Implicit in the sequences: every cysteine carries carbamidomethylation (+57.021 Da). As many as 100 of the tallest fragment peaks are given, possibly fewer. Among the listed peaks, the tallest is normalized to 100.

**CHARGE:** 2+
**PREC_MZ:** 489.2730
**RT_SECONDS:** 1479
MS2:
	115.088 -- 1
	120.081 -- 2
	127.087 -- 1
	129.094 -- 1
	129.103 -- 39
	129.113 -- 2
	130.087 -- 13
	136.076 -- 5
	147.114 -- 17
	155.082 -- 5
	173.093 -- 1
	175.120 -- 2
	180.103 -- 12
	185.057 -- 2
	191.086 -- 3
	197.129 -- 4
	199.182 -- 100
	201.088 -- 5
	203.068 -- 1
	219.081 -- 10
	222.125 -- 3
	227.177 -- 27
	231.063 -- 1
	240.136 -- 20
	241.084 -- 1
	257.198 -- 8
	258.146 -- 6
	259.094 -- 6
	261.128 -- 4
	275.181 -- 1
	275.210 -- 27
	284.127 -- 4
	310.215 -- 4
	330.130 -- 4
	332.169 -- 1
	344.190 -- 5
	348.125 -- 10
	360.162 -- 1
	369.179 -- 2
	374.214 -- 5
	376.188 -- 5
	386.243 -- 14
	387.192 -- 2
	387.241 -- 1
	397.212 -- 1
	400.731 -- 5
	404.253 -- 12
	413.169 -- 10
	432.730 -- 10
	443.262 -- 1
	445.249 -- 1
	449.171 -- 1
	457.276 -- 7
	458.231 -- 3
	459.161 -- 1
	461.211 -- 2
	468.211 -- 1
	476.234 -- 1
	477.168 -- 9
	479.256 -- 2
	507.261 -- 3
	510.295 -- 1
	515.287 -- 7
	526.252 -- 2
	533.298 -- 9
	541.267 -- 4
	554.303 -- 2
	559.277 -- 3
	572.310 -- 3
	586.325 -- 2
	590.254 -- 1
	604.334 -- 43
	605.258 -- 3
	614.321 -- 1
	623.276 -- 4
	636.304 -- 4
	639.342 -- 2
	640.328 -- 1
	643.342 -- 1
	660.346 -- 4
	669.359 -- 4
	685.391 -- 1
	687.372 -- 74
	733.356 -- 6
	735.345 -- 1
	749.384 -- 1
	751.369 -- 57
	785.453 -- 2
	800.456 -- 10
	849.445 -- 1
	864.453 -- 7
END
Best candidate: LLM(ox)AEEKK
Posterior probability: 0.90
Competing matches: LIM(ox)AEEKK [0.10]
Mods: oxidation on M3 | Formula: C42H76N10O14S | Calculated mass: 976.5263 Da | Mass error: +5.2 ppm | Matched intensity: 81% | Bond coverage: 7 of 7 | Measured neutral mass: 976.531 Da
Fragment annotation (top candidate): 147.114 = y1; 275.210 = y2; 404.253 = y3; 533.298 = y4; 604.334 = y5; 751.369 = y6; 376.188 = y6++; 864.453 = y7; 432.730 = y7++; 227.177 = b2; 374.214 = b3; 445.249 = b4; 129.103 = y1-H2O; 130.087 = y1-NH3; 257.198 = y2-H2O; 386.243 = y3-H2O; 515.287 = y4-H2O; 258.146 = y4-H2O++; 586.325 = y5-H2O; 687.372 = y6-CH4SO; 733.356 = y6-H2O; 344.190 = y6-CH4SO++; 800.456 = y7-CH4SO; 400.731 = y7-CH4SO++; 310.215 = b3-CH4SO; 510.295 = b5-CH4SO; 639.342 = b6-CH4SO; 199.182 = a2; 457.276 = precursor-CH4SO++; 173.093 = int. AE-CO; 191.086 = int. M(ox)A-CO; 201.088 = int. AE; 219.081 = int. M(ox)A; 241.084 = int. EE-H2O; 259.094 = int. EE; 261.128 = int. LM(ox); 330.130 = int. AEE; 332.169 = int. LM(ox)A; 348.125 = int. M(ox)AE; 369.179 = int. EEK-H2O; 387.192 = int. EEK; 458.231 = int. AEEK; 461.211 = int. LM(ox)AE; 477.168 = int. M(ox)AEE

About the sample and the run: Species: Homo sapiens. Digestion of the proteins employed trypsin. The method of fragmentation was HCD.